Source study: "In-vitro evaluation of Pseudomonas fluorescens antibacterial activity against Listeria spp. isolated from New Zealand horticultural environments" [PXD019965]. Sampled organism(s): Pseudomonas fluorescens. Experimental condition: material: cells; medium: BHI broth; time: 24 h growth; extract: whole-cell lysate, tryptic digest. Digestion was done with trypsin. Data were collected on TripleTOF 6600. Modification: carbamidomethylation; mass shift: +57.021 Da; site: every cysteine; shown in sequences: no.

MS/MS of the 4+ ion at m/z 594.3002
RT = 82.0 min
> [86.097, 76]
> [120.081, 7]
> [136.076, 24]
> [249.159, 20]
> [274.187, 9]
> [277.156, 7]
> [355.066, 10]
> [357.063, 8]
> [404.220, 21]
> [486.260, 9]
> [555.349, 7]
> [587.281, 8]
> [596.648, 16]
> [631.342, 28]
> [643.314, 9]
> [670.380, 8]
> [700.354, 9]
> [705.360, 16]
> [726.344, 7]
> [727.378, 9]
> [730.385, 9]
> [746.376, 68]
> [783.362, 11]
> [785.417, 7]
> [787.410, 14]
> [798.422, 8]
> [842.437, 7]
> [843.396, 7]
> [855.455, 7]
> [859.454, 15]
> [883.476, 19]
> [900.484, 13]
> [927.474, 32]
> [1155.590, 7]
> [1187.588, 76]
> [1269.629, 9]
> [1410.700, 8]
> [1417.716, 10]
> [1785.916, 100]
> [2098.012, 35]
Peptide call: LYGIEIAEQKGFDTWHPDVR (highly likely)
Matched intensity: 36%
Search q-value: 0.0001
Precursor neutral mass: 2373.172 Da
Fragment matches: 274.187 is y2 +VR; 486.260 is y4 +PD; 843.396 is y14^2; 643.314 is y16^3 +EI; 2098.012 is y18 +GI; 277.156 is b2 +LY; 249.159 is a2; 1187.588 is parent^2; 86.097 is imm(L/I); 120.081 is imm(F); 136.076 is imm(Y)